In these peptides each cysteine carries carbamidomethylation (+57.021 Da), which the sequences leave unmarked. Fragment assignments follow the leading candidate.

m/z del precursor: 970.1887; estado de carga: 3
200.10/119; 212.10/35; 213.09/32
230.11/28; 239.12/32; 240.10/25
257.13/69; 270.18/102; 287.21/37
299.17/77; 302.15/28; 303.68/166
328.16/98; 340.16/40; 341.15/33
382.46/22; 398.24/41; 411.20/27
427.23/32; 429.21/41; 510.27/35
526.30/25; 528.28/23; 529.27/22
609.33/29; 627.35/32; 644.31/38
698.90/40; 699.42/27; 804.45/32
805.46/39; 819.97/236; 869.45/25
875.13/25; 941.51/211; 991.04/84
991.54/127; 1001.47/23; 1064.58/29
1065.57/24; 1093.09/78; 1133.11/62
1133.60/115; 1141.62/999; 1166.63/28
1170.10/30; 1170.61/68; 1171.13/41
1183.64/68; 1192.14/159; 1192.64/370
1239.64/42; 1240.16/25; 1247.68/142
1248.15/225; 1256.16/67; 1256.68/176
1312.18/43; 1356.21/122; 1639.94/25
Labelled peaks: 698.90 [y13(2+)] | 819.97 [y15(2+)] | 941.51 [y18(2+)] | 991.04 [y19(2+)] | 1064.58 [y20(2+)] | 1093.09 [y21(2+)] | 1141.62 [y22(2+)] | 1192.14 [y23(2+)] | 1256.16 [y24(2+)] | 270.18 [b3] | 398.24 [b4] | 526.30 [b5] | 627.35 [b6] | 1133.11 [y22-17(2+)] | 1183.64 [y23-17(2+)] | 1247.68 [y24-17(2+)] | 609.33 [b6-18] | 200.10 [internal AQ] | 212.10 [internal QT-18] | 230.11 [internal QT] | 257.13 [internal QQ] | 299.17 [internal VAQ] | 302.15 [internal PGF] | 328.16 [internal AQQ] | 427.23 [internal VAQQ] | 429.21 [internal AQQT] | 991.54 [y19(2+) 13C] | 1192.64 [y23(2+) 13C]
Proposed peptide: VVAQQTPGFVGADLENVLNEAALVAARR [0.90]
Mods: none
Chemical formula: C127H210N38O40
Mass error: -4.3 ppm
Intensity explained: 67%
Backbone bonds with an ion: 10 of 27
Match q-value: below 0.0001
From protein: ATP-dependent zinc metalloprotease FtsH (ftsH, A0AAX1K1F0)
Location: 382-409
Organism: Streptococcus mutans
Measured neutral mass: 2907.544 Da

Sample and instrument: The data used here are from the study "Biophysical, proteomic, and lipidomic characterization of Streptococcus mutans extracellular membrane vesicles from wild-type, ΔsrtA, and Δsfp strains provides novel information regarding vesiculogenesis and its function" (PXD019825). Taxonomy: Streptococcus mutans serotype C. Sample details: material: cytoplasmic membrane; medium: Terleckyj defined medium; genotype: wild type. Proteins were subjected to digestion with trypsin. For these measurements the instrument was Q Exactive HF.